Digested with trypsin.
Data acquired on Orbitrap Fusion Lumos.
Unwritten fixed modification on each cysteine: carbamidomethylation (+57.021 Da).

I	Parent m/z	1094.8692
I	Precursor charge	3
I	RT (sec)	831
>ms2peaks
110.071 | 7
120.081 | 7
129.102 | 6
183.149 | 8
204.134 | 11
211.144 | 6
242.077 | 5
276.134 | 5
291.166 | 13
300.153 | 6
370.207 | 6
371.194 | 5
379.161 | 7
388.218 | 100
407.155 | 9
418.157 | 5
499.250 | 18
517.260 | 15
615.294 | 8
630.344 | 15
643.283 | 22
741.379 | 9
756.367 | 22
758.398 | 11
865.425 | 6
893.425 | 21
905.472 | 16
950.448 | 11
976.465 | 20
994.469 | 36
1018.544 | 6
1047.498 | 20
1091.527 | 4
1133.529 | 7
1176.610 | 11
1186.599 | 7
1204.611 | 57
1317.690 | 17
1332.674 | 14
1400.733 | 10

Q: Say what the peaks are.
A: 204.134: y2, 291.166: y3, 388.218: y4, 517.260: y5, 630.344: y6, 758.398: y7, 905.472: y8, 1018.544: y9, 1332.674: y13, 407.155: b4, 643.283: b6, 756.367: b7, 893.425: b8, 994.469: b9, 1091.527: b10, 1204.611: b11, 1317.690: b12, 129.102: y1-H2O, 370.207: y4-H2O, 371.194: y4-NH3, 499.250: y5-H2O, 741.379: y7-NH3, 242.077: b3-H2O, 976.465: b9-H2O, 1186.599: b11-H2O, 1400.733: b13-H2O, 379.161: a4, 865.425: a8, 1176.610: a11, 183.149: int PI-CO, 211.144: int PI, 276.134: int FQ, 300.153: int GEL, 418.157: int TSND, 110.071: imm(H), 120.081: imm(F)

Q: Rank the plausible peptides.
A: DSGFVHIHTPIITSNDSEGAGELFQLEPSGK
Estimated confidence: 0.99

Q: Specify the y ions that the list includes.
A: y2, y3, y4, y5, y6, y7, y8, y9 and y13.